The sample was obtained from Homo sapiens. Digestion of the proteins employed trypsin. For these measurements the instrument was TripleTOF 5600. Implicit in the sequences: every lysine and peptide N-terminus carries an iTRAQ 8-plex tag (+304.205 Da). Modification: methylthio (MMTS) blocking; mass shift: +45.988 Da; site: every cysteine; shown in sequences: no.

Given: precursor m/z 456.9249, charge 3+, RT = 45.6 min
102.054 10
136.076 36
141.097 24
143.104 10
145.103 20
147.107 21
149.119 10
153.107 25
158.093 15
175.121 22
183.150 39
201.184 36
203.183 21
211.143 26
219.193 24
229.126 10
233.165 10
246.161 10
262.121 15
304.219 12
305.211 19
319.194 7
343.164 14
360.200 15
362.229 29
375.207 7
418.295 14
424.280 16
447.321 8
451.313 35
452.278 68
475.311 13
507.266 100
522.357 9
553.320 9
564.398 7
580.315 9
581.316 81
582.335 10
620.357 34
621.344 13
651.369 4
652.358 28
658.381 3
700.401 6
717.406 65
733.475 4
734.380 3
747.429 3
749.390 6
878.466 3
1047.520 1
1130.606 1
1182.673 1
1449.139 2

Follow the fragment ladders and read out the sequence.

Given a precursor m/z of 456.9249 and a charge of 3+, the neutral mass equals 1367.753 Da.

The y series goes from the C-terminus, and its starting value is water plus a proton (19.018):
y1 175.121: +156.103 = R
y3 360.200: +185.079 = possibly A + N, or G + Q (order not shown)
y4 507.266: +147.066 = F
y5 620.357: +113.091 = L/I
y6 717.406: +97.049 = P
Step from the last y ion to MH+: 651.35 = residues not identified by this step

b ions read from the N-terminal end; the starting point is a proton (1.007):
b1 452.278: +451.271 = F with the terminal +304.21
b2 581.316: +129.038 = E
b3 652.358: +71.042 = A

Reading, N- to C-terminus: FEAPLF[gap 185.079]R (unresolved stretches are given as masses). Each L may be isoleucine.

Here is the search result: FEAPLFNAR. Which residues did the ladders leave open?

The gap of 185.079 is NA, calculated 185.080.
The whole peptide comes to 1367.750 Da, against 1367.753 measured.

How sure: secure
Assigned peaks: 507.266 = y4+, 581.316 = b2+, 452.278 = b1+, 717.406 = y6+, 183.150 = internal PL-CO, 620.357 = y5+, 652.358 = b3+, 211.143 = internal PL, 175.121 = y1+, 305.211 = cleaved tag, 424.280 = a1+, 262.121 = internal FN, 360.200 = y3+, 158.093 = y1-NH3+, 102.054 = immonium E, 229.126 = y2-NH3+, 553.320 = a2+